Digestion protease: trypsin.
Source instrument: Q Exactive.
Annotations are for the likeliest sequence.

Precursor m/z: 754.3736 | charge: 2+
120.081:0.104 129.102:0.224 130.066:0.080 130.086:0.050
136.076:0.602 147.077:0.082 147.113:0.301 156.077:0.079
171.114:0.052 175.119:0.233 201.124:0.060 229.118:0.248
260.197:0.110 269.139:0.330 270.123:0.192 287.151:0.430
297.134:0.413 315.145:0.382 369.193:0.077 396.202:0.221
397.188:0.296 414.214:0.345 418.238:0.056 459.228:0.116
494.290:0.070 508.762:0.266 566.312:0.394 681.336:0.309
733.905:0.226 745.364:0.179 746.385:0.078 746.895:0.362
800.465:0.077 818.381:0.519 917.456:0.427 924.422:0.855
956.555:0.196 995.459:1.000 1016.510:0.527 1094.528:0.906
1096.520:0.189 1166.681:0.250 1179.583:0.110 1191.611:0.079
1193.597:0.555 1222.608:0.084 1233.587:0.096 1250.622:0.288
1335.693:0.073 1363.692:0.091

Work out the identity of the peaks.
- 120.081: immonium F
- 171.114: int(VA)
- 175.119: y1
- 287.151: a2
- 297.134: b2-H2O
- 315.145: b2
- 396.202: b3-H2O
- 397.188: b3-NH3
- 414.214: b3
- 566.312: y4
- 681.336: y5
- 745.364: precursor-H2O++
- 924.422: y8
- 995.459: y9
- 1094.528: y10
- 1193.597: y11

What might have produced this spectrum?
QWVVAGADDMFIR
Certainty: very strong, 99%